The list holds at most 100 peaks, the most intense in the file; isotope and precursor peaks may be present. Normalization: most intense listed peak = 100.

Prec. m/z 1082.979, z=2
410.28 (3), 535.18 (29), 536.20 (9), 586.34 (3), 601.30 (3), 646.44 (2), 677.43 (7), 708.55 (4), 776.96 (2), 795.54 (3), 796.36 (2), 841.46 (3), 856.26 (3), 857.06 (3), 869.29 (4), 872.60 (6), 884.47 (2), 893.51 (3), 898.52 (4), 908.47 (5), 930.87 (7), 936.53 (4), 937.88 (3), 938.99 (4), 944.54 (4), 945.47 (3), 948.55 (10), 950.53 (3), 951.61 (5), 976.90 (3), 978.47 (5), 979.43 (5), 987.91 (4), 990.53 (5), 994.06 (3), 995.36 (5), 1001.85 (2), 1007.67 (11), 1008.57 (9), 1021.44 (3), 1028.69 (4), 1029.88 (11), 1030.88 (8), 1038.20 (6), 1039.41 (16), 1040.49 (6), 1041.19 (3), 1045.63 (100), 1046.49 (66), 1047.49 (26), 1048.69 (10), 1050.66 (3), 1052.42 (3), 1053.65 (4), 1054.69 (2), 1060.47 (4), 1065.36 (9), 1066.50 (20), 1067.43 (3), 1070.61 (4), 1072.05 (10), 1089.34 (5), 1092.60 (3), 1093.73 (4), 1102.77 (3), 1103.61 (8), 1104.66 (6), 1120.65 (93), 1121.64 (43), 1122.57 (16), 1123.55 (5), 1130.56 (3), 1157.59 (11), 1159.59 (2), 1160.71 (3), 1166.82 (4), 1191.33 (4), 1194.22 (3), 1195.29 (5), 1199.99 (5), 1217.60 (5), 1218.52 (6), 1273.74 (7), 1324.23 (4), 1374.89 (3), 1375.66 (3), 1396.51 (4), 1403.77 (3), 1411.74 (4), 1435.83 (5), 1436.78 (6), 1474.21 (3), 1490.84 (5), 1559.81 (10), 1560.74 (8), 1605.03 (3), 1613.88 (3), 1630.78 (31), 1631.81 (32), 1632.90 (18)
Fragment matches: 535.18 [y5] | 677.43 [y7] | 948.55 [y10] | 1045.63 [y11] | 1435.83 [y14] | 601.30 [b5] | 893.51 [b7] | 1007.67 [b8] | 1120.65 [b9] | 1217.60 [b10] | 1559.81 [b14] | 1630.78 [b15] | 990.53 [b8-NH3] | 1103.61 [b9-NH3] | 1613.88 [b15-NH3] | 1092.60 [a9] | 536.20 [y5 M+1] | 1008.57 [b8 M+1] | 1046.49 [y11 M+1] | 1104.66 [b9-NH3 M+1] | 1121.64 [b9 M+1] | 1560.74 [b14 M+1] | 1631.81 [b15 M+1]
Best hit: GHC[Carbamidomethyl]FVEYNLPPSSAAPC[Carbamidomethyl]TSA - 99%
Mods: carbamidomethylation on C3 and carbamidomethylation on C17; Calculated monoisotopic mass: 2163.9354 Da; Protein: Hypothetical_protein_-_conserved (LINF_250026200, A0A6L0XFI3); Position in protein: 64-83; Precursor neutral mass: 2163.943 Da

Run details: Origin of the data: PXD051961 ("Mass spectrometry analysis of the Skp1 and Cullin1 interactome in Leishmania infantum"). The sample material stems from Leishmania infantum. The sample: material: promastigote cells; genotype: 3xmyc-mCherry::SKP1 tagged; treatment: anti-myc pull-down, bait SKP1; extract: anti-myc immunoprecipitate, on-bead tryptic digest. Protease: trypsin. How were the spectra acquired? On LTQ Orbitrap Velos, using CID. Fragment masses are of low resolution, good to about 0.5 m/z.